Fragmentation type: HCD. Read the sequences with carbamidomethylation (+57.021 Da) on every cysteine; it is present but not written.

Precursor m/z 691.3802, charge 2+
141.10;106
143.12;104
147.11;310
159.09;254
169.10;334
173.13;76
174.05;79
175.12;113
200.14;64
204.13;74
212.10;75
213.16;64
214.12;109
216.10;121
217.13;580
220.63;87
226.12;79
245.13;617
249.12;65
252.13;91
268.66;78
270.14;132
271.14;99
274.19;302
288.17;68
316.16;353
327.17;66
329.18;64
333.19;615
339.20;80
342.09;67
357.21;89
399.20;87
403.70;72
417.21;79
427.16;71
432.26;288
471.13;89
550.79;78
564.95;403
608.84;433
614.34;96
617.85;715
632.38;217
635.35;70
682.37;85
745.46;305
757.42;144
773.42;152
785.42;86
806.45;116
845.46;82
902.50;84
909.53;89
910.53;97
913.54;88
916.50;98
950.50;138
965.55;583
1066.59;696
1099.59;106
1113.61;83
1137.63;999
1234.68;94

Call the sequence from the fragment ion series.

The precursor at m/z 691.3802 with charge 2+ has a neutral mass of 1380.746 Da.

Reading the y ions from the C-terminus, with water plus a proton (19.018) as the start:
y1 147.11: +128.09 = K
y2 333.19: +186.08 = W
y3 432.26: +99.07 = V
y5 632.38: +200.12 = tentatively L/I + S, or T + V, order unknown
y6 745.46: +113.08 = L/I
y8 965.55: +220.09 = tentatively G + Y, order unknown
y9 1066.59: +101.04 = T
y10 1137.63: +71.04 = A
y11 1234.68: +97.05 = P
MH+ - last y ion: 147.07 = F

The b ions, taken from the N-terminus, build up from a proton (1.007):
b2 245.13: +244.12 = tentatively F + P, or L/I + M, order unknown
b3 316.16: +71.03 = A
b4 417.21: +101.05 = T
b ion 950.50: +533.29 = residues left unassigned
Interval from the last b ion to the full peptide (MH+ less H2O): 413.24 = residues left unassigned

Reading, N- to C-terminus: FPAT[220.09 Da]L[200.12 Da]VWK (unresolved stretches are given as masses). I and L are not distinguished.

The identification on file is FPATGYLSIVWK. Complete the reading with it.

220.09 Da is GY, whose residues add up to 220.085.
200.12 Da is SI, whose residues add up to 200.116.
Calculated mass 1380.744 Da; observed 1380.746 Da.

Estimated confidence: 0.99
Matched peaks:
* 141.10 = internal-PA-CO
* 147.11 = y1
* 159.09 = W immonium
* 169.10 = internal-PA
* 213.16 = internal-IV
* 217.13 = a2
* 245.13 = b2
* 252.13 = internal-PAT-H2O
* 270.14 = internal-PAT
* 288.17 = a3
* 316.16 = b3
* 327.17 = internal-PATG
* 333.19 = y2
* 399.20 = b4-H2O
* 417.21 = b4
* 432.26 = y3
* 608.84 = y11-H2O++
* 617.85 = y11++
* 632.38 = y5
* 682.37 = precursor-H2O++
* 745.46 = y6
* 950.50 = b9
* 965.55 = y8
* 1066.59 = y9
* 1137.63 = y10
* 1234.68 = y11